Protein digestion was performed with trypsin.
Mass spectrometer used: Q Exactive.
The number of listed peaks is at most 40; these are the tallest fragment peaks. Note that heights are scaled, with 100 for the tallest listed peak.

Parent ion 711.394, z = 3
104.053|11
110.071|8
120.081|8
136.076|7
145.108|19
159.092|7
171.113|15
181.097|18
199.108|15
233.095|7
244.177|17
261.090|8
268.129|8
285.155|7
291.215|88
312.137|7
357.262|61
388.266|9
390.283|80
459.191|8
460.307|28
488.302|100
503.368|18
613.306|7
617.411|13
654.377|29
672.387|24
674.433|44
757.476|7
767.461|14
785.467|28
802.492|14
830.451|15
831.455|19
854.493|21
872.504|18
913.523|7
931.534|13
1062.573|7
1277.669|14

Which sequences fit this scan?
[+144.1021]-VLMPSLSPTMEQGNIVK[+144.1021]
ID confidence: very strong, 99%

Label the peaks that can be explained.
* 104.053 = immonium M
* 145.108 = cleaved tag
* 171.113 = int. PT-CO
* 181.097 = int. PT-H2O
* 199.108 = int. PT
* 233.095 = int. TM
* 244.177 = b(1)
* 261.090 = int. ME
* 285.155 = int. GNI
* 291.215 = y(1)
* 357.262 = b(2)
* 390.283 = y(2)
* 459.191 = int. PTME
* 460.307 = a(3)
* 488.302 = b(3)
* 503.368 = y(3)
* 617.411 = y(4)
* 654.377 = b(5)-H2O
* 672.387 = b(5)
* 674.433 = y(5)
* 757.476 = a(6)
* 767.461 = b(6)-H2O
* 785.467 = b(6)
* 802.492 = y(6)
* 854.493 = b(7)-H2O
* 872.504 = b(7)
* 913.523 = y(7)-H2O
* 931.534 = y(7)
* 1062.573 = y(8)

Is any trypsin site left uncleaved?
Missed cleavages: none.

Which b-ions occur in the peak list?
b1, b2, b3, b5, b6 and b7.